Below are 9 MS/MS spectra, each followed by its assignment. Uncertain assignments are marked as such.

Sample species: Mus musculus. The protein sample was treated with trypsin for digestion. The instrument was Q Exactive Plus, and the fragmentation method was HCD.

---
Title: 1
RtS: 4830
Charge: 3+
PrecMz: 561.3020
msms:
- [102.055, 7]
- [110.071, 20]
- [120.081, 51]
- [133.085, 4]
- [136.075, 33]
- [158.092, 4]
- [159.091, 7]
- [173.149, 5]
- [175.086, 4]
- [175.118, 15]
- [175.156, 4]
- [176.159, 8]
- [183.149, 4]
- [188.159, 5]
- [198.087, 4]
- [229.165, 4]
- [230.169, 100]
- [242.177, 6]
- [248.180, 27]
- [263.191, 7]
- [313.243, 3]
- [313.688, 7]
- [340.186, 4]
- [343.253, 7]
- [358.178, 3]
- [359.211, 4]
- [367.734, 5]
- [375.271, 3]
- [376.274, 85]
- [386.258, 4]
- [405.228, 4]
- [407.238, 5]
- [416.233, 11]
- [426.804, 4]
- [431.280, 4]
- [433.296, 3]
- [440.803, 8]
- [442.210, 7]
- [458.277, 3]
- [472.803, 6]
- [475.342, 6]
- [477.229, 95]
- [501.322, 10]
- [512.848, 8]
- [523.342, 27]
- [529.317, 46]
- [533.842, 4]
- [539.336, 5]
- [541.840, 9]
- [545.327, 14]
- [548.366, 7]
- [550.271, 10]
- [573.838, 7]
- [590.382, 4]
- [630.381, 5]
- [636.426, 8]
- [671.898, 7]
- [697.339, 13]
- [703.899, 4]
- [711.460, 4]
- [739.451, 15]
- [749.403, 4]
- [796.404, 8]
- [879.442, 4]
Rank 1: [TMT6plex]-EGLPLM[Oxidation]VFANW[Trp->Kynurenin]R 0.85
Modified residues: a TMT 6/10/11-plex tag on the N-terminus, oxidation on M6 and oxidation to kynurenine on W11 | Precursor error: -1.1 ppm | Protein: Acetyl-CoA carboxylase 1 (Acaca, Q5SWU9) | Protein positions: 2035-2046 | Order taken from the database: P4-L5, A9-W11
Identified fragments:
175.118,y1
550.271,y4
697.339,y5
796.404,y6
359.211,b1
416.233,b2
529.317,b3
739.451,b5
158.092,y1-NH3
879.442,y7-CH4SO
501.322,a3
711.460,a5
358.178,int(PLM[Oxidation])
102.055,Imm-E
120.081,Imm-F
159.091,Imm-W
230.169,intact tag

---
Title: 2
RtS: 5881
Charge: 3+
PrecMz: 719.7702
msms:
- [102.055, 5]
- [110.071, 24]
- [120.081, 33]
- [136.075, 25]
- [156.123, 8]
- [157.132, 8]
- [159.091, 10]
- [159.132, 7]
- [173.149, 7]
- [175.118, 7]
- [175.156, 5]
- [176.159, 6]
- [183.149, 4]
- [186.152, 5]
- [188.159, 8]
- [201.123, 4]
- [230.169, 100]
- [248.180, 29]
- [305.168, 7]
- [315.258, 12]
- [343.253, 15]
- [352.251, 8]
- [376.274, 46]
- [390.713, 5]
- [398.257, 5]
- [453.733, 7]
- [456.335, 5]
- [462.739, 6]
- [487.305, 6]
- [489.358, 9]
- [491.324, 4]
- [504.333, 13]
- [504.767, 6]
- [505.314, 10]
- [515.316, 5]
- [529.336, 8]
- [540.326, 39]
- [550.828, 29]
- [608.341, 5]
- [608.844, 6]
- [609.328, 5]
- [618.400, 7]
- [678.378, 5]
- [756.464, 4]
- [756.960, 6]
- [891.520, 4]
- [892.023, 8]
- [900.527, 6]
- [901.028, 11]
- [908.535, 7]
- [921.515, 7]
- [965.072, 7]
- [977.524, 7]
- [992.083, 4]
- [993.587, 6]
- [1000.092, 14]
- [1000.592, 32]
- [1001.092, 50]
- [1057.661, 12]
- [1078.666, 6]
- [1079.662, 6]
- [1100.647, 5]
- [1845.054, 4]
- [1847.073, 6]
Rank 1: unassigned

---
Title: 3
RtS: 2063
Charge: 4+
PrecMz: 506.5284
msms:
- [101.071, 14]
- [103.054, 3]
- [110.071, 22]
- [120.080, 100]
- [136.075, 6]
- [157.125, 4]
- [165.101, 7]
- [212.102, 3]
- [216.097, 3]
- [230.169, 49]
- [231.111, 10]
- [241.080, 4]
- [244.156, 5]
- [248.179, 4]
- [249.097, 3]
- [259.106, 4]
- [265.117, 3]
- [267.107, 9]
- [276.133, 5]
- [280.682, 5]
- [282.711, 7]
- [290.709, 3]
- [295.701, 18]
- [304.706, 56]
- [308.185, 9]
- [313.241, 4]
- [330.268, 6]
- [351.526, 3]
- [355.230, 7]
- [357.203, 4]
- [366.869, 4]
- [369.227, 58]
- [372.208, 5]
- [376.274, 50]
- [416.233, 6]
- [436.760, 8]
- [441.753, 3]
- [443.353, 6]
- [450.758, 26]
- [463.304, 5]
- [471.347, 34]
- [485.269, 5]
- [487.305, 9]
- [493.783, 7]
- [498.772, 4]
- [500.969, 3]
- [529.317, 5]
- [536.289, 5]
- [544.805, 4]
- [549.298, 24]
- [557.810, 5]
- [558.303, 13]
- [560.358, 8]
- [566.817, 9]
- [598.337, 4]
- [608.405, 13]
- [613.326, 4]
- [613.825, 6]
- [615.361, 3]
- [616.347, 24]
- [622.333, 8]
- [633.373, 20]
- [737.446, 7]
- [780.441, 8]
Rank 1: [TMT6plex]-KLHEYNTQFQEK[TMT6plex] 0.60 or K[TMT6plex]LHEYNTQFQEK[TMT6plex] 0.35
Same sequence; the site is what is uncertain.
Protein: Phosphatidylinositol 3-kinase regulatory subunit alpha (Pik3r1, P26450) | Protein positions: 448-459
Identified fragments for the leading candidate:
376.274,y1
633.373,y3
780.441,y4
471.347,b2
608.405,b3
304.706,b3²⁺
737.446,b4
369.227,b4²⁺
450.758,b5²⁺
558.303,b7²⁺
622.333,b8²⁺
487.305,y2-H2O
244.156,y2-H2O²⁺
615.361,y3-H2O
616.347,y3-NH3
308.185,y3-H2O²⁺
295.701,b3-H2O²⁺
441.753,b5-H2O²⁺
498.772,b6-H2O²⁺
549.298,b7-H2O²⁺
613.326,b8-H2O²⁺
613.825,b8-NH3²⁺
330.268,a1
443.353,a2
216.097,int(NT)
249.097,int(HE-H2O)
267.107,int(HE)
276.133,int(QF)
101.071,Imm-Q
110.071,Imm-H
120.080,Imm-F
136.075,Imm-Y
230.169,intact tag

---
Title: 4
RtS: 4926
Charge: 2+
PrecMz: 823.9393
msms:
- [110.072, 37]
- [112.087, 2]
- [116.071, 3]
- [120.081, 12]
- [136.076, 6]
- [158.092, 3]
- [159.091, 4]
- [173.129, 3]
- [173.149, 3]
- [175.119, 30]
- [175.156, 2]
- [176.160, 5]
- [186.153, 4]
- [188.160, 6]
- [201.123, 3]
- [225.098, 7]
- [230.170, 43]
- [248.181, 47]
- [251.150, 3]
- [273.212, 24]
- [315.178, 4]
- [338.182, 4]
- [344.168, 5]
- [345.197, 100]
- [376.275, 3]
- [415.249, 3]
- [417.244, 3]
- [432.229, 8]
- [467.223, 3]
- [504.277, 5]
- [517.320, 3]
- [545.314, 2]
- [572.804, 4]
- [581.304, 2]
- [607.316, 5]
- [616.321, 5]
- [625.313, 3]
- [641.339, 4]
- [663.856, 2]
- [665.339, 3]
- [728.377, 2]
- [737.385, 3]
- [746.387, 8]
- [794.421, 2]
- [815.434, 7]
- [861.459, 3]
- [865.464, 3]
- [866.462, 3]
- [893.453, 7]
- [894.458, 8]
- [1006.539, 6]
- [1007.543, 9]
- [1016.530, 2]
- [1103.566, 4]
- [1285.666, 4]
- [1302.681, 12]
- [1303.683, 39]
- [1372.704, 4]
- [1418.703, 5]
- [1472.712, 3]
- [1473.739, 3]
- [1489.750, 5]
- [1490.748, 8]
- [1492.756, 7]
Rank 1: [TMT6plex]-N[Deamidated]SISNFLHSLER 0.99
Modified residues: a TMT 6/10/11-plex tag on the N-terminus and deamidation on N1 | Precursor error: +0.8 ppm | Protein: Acetyl-CoA carboxylase 1 (Acaca, Q5SWU9) | Protein positions: 645-656 | Order taken from the database: S4-N5, L10-E11
Identified fragments:
175.119,y1
417.244,y3
504.277,y4
641.339,y5
1302.681,y11
345.197,b1
432.229,b2
545.314,b3
746.387,b5
893.453,b6
1006.539,b7
158.092,y1-NH3
728.377,b5-H2O
517.320,a3
865.464,a6
173.129,int(SI-CO)
201.123,int(SI)
225.098,int(HS)
251.150,int(LH)
338.182,int(LHS)
467.223,int(HSLE)
110.072,Imm-H
112.087,Imm-R-NH3
120.081,Imm-F
230.170,intact tag
866.462,a6 isotope

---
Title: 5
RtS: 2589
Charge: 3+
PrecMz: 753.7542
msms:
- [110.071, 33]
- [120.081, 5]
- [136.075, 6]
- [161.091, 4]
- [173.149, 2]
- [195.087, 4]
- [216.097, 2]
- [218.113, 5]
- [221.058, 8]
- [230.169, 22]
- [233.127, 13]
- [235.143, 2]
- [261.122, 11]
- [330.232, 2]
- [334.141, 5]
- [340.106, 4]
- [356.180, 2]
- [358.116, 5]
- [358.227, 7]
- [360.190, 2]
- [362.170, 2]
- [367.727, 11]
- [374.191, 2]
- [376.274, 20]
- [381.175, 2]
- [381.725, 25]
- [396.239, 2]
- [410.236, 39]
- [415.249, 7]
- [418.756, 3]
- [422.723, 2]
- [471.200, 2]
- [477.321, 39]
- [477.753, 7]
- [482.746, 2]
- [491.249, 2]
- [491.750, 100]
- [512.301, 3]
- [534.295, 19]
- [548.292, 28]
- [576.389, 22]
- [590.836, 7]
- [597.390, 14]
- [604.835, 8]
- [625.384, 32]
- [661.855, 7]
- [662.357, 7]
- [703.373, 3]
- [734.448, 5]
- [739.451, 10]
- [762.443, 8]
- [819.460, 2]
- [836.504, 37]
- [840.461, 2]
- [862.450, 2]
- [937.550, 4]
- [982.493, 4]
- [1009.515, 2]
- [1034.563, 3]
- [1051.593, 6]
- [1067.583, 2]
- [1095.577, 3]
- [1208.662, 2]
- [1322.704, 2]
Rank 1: [TMT6plex]-QGPLHGM[Dioxidation]LINTPYVTK[TMT6plex] 0.90
Modified residues: a TMT 6/10/11-plex tag on the N-terminus, dioxidation on M7 and a TMT 6/10/11-plex tag on K16 | Precursor error: -4.0 ppm | Protein: Acetyl-CoA carboxylase 1 (Acaca, Q5SWU9) | Protein positions: 1564-1579 | Order taken from the database: none
Identified fragments:
376.274,y1
477.321,y2
576.389,y3
739.451,y4
836.504,y5
418.756,y5²⁺
937.550,y6
1051.593,y7
358.227,b1
415.249,b2
512.301,b3
625.384,b4
762.443,b5
381.725,b5²⁺
819.460,b6
410.236,b6²⁺
982.493,b7
491.750,b7²⁺
1095.577,b8
548.292,b8²⁺
1208.662,b9
604.835,b9²⁺
1322.704,b10
661.855,b10²⁺
1034.563,y7-NH3
482.746,b7-H2O²⁺
703.373,b11-H2O²⁺
330.232,a1
597.390,a4
734.448,a5
1067.583,a8
195.087,int(HG)
216.097,int(NT)
221.058,int(GM[Dioxidation])
233.127,int(PY-CO)
261.122,int(PY)
334.141,int(GM[Dioxidation]L)
358.116,int(HGM[Dioxidation])
360.190,int(PYV)
362.170,int(TPY)
471.200,int(LHGM[Dioxidation])
110.071,Imm-H
136.075,Imm-Y
230.169,intact tag
662.357,b10²⁺ isotope

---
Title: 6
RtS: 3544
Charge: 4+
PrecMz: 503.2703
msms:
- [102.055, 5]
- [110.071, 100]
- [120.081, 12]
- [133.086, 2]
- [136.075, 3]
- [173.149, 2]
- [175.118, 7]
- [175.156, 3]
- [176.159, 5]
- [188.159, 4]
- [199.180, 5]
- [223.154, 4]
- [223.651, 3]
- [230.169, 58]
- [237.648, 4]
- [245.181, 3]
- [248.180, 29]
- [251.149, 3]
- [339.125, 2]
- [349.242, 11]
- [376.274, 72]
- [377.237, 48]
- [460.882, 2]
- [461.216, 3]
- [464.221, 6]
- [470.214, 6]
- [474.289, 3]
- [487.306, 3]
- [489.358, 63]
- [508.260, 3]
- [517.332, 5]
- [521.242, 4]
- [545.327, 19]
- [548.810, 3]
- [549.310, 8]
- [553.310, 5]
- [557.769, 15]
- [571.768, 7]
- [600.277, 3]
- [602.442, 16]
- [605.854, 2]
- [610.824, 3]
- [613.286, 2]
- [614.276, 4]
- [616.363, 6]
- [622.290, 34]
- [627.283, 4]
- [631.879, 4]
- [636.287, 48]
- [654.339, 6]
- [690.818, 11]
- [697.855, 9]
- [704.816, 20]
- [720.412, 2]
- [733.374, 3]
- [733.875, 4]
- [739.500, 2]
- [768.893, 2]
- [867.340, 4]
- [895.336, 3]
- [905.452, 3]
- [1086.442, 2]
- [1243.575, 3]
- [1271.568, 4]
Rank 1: not identified

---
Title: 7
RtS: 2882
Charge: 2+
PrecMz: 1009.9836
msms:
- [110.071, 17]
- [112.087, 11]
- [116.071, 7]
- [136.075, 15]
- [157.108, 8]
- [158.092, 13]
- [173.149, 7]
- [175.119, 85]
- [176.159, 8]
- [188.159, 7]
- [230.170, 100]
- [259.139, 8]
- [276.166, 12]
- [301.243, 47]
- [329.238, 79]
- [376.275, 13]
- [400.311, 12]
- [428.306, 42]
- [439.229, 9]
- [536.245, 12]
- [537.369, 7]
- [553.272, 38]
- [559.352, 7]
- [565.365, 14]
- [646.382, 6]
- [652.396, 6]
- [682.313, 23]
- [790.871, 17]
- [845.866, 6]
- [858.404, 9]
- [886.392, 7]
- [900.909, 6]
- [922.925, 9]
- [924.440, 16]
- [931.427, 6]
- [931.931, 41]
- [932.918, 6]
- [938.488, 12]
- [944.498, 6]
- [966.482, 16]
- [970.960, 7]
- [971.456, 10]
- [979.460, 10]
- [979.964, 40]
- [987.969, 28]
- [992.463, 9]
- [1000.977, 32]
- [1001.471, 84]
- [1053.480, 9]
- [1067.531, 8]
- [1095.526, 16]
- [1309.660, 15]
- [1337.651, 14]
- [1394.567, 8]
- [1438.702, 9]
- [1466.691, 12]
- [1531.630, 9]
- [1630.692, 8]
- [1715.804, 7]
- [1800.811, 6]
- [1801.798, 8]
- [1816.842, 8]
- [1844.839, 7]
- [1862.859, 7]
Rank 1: [TMT6plex]-VVHSYEELEENYTR, carrying a sodium ion in place of a proton (+21.982 Da) at an undetermined site 0.90
Identified fragments:
175.119,y1
276.166,y2
439.229,y3
553.272,y4
682.313,y5
924.440,y7
1053.480,y8
845.866,y13²⁺
329.238,b1
428.306,b2
565.365,b3
652.396,b4
966.482,b6
1095.526,b7
1337.651,b9
1466.691,b10
790.871,b11²⁺
1844.839,b13
922.925,b13²⁺
157.108,y1-H2O
158.092,y1-NH3
259.139,y2-NH3
536.245,y4-NH3
301.243,a1
400.311,a2
537.369,a3
938.488,a6
1067.531,a7
1309.660,a9
1438.702,a10
1816.842,a13
1000.977,parent-H2O²⁺
1001.471,parent-NH3²⁺
110.071,Imm-H
112.087,Imm-R-NH3
136.075,Imm-Y
230.170,intact tag

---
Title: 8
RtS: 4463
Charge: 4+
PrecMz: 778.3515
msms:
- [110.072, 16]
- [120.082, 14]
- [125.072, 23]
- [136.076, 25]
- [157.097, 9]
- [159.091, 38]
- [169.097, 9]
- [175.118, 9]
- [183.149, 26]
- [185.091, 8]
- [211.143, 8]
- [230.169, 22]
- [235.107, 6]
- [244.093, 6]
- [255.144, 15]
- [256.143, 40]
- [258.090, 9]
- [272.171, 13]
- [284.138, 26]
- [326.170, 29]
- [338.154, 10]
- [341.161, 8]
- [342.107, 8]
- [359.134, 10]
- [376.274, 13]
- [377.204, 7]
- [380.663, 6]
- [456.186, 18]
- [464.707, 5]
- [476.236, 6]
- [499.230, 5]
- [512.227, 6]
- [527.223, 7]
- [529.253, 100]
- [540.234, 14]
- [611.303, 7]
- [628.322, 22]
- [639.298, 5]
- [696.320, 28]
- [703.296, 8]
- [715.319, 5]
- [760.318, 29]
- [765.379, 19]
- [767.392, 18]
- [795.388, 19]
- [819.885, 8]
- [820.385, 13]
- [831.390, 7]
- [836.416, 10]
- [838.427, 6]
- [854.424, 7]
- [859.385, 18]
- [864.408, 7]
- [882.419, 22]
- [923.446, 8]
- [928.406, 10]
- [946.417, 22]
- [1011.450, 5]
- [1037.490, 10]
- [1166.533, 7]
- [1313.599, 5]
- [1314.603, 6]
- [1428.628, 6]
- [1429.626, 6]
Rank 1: [TMT6plex]-M[Oxidation]M[Dioxidation]YGVSPWGDAPIDFENSAHVPC[Carbamidomethyl]PR 0.90
Modified residues: a TMT 6/10/11-plex tag on the N-terminus, oxidation on M1, dioxidation on M2 and carbamidomethylation on C23 | Precursor error: -5.3 ppm | Protein: Acetyl-CoA carboxylase 1 (Acaca, Q5SWU9) | Protein positions: 477-501 | Order taken from the database: P7-A11, P12-I13, P22-C23
Identified fragments:
175.118,y1
272.171,y2
529.253,y4
628.322,y5
765.379,y6
836.416,y7
923.446,y8
1037.490,y9
1166.533,y10
1313.599,y11
1428.628,y12
819.885,y14²⁺
377.204,b1
540.234,b2
703.296,b3
760.318,b4
859.385,b5
946.417,b6
255.144,y2-NH3
512.227,y4-NH3
476.236,b2-CH4SO
639.298,b3-CH4SO
696.320,b4-CH4SO
795.388,b5-CH4SO
882.419,b6-CH4SO
928.406,b6-H2O
831.390,a5
157.097,int(GV)
169.097,int(AP)
183.149,int(PI-CO)
185.091,int(SP)
211.143,int(PI)
244.093,int(EN)
256.143,int(PW-CO)
258.090,int(PC[Carbamidomethyl])
284.138,int(PW)
326.170,int(PID)
341.161,int(PWG)
359.134,int(WGD)
456.186,int(PWGD)
527.223,int(PWGDA)
110.072,Imm-H
120.082,Imm-F
136.076,Imm-Y
159.091,Imm-W
230.169,intact tag
820.385,y14²⁺ isotope
1314.603,y11 isotope
1429.626,y12 isotope

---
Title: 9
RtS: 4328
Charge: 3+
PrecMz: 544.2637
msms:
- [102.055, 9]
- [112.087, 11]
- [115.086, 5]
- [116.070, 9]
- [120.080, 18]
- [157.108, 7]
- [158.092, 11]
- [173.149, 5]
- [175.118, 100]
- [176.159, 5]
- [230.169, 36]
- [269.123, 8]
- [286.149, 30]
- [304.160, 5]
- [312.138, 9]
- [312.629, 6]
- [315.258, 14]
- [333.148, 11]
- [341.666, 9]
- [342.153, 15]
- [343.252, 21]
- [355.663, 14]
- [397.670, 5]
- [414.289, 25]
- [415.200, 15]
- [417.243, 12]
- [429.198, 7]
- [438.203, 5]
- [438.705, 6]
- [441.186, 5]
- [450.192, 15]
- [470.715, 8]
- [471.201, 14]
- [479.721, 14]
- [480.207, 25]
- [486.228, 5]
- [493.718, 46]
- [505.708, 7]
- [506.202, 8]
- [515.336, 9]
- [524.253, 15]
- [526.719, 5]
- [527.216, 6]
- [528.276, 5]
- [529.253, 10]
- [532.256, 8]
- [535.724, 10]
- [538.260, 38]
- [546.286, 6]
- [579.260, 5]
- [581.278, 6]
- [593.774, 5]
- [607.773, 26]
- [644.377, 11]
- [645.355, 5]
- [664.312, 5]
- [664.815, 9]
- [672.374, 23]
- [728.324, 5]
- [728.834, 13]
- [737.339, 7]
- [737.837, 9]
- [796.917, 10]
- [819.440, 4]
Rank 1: not identified